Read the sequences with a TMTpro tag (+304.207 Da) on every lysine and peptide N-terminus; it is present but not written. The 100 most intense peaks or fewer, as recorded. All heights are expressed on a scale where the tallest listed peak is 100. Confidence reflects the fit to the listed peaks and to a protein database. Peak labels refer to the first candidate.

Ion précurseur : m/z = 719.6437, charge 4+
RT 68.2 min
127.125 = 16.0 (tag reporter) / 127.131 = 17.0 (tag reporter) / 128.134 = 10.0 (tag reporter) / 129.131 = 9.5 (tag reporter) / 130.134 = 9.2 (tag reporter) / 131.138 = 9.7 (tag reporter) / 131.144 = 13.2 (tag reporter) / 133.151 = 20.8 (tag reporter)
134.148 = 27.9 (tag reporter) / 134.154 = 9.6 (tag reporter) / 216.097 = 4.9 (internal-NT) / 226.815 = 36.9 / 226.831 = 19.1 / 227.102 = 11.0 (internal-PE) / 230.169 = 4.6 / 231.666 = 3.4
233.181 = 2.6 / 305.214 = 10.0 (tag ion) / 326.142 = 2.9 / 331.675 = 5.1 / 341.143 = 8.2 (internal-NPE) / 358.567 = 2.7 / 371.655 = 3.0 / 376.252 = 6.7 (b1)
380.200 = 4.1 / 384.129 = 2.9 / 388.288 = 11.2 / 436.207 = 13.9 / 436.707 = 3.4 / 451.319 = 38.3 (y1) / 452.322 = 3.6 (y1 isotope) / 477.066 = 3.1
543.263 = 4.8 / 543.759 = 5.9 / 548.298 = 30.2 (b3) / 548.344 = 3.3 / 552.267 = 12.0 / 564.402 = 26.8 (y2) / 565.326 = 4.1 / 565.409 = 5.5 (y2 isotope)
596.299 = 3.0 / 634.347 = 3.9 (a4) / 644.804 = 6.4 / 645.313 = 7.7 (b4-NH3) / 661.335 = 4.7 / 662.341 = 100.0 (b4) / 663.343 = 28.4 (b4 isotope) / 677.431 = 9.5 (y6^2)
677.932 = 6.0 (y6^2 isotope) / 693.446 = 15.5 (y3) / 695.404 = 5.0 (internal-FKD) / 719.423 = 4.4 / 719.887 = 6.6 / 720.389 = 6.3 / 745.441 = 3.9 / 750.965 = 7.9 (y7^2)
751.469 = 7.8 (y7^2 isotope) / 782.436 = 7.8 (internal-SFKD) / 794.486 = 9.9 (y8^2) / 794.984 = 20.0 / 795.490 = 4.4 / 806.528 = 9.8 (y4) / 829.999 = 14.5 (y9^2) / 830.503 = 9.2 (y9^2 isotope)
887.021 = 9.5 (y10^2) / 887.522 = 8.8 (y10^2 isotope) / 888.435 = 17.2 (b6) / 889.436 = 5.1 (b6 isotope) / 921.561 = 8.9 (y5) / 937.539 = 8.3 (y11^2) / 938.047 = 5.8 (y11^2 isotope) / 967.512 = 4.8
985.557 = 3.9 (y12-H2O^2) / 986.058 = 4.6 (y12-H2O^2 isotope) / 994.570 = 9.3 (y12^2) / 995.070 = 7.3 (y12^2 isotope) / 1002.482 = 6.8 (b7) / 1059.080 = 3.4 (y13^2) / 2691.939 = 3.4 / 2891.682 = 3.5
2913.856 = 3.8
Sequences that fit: {"AGDNPENTNASFKDLEIK": "confident"}
Monoisotopic mass: 2874.5545 Da
Precursor error: -3.1 ppm
Intensity explained: 74%
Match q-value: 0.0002

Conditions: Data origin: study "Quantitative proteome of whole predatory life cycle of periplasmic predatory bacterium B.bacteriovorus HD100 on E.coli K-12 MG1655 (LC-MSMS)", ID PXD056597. Source species: Bdellovibrio bacteriovorus HD100. Sample conditions: strain: HD100 and K-12 MG1655; material: cell pellet; genotype: wild type; medium: Ca/HEPES buffer. The enzyme used for digestion was trypsin. Spectra from Orbitrap Fusion Lumos.